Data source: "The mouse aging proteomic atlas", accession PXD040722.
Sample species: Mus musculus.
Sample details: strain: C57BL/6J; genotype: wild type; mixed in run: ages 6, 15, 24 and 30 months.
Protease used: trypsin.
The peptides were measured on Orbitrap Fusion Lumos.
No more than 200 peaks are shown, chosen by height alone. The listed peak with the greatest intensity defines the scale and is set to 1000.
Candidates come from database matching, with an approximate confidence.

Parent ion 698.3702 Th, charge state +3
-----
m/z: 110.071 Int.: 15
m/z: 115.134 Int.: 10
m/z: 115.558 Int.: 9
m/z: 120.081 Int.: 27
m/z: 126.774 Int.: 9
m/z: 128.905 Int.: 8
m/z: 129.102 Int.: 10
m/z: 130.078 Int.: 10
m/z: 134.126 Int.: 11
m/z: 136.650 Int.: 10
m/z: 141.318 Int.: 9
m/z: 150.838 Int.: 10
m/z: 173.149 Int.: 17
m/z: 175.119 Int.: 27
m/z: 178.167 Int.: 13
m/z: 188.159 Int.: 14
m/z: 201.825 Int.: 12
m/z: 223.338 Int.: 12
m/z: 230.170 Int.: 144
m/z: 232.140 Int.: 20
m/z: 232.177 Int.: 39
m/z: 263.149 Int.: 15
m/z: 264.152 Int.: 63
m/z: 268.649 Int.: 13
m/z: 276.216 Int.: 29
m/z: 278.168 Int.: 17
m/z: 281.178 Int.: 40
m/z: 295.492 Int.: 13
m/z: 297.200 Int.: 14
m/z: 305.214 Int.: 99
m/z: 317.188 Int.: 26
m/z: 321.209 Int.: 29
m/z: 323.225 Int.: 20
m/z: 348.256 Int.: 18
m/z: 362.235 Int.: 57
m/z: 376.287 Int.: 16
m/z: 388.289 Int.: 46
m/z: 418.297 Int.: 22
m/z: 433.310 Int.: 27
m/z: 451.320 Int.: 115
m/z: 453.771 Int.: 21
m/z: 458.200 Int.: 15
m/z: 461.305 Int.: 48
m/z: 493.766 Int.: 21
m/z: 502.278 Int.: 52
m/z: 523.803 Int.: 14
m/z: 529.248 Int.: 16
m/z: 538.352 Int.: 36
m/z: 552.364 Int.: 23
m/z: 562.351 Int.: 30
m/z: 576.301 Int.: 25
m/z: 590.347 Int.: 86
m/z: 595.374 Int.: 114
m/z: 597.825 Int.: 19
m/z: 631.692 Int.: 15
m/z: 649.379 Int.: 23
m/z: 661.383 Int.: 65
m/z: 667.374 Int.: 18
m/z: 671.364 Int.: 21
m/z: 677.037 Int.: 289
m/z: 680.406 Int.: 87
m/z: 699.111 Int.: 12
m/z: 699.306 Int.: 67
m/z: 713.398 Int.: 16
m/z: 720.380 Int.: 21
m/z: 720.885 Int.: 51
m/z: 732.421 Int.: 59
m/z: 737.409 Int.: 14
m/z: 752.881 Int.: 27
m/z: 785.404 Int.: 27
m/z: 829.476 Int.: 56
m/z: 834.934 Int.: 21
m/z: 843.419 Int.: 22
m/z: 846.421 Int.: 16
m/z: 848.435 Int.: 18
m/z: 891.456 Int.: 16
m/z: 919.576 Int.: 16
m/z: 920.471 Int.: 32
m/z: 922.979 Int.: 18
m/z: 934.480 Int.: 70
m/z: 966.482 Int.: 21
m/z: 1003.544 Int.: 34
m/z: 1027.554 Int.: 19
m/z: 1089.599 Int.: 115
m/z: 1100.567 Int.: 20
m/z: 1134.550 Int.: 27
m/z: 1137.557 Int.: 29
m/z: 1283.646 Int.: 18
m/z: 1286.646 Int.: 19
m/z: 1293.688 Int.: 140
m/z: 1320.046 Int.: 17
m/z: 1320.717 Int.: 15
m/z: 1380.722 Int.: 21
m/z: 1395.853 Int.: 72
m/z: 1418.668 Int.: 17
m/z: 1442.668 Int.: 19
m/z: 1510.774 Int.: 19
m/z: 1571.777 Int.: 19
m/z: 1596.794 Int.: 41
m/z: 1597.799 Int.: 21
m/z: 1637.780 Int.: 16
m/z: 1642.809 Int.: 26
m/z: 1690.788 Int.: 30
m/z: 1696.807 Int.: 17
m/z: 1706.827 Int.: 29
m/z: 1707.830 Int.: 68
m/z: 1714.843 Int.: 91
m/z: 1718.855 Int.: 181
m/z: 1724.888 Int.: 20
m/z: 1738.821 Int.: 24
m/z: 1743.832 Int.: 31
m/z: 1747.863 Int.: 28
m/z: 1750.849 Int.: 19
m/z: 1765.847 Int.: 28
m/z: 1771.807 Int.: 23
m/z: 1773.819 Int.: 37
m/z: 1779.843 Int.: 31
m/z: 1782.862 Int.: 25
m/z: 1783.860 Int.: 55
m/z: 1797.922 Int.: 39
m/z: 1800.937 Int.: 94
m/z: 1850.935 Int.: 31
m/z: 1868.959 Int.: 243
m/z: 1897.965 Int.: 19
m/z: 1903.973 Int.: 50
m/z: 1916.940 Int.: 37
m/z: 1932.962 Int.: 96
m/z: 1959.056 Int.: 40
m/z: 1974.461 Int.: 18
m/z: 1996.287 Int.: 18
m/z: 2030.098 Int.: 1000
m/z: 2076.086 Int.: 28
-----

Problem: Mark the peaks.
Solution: imm F 120.081, cleaved tag 305.214, b1 362.235, a2 433.310, y1 451.320, b2 461.305, b7-NH3++ 493.766, b7++ 502.278, y2 538.352, a3 562.351, b3 590.347, y3 595.374, b4 661.383, parent-CH4SO+++ 677.037, b5 732.421, y5 829.476, b7 1003.544, b8-NH3 1100.567, y13-NH3 1714.843

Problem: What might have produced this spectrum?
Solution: (+304.21)-GVEAARDNM(+15.99)FSGSK(+304.21) (0.99)

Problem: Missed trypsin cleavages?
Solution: Uncut after R6; total 1.

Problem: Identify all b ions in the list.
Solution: b1, b2, b3, b4, b5 and b7.

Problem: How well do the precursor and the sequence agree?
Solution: theoretical_mz=698.3696; error=+0.9 ppm.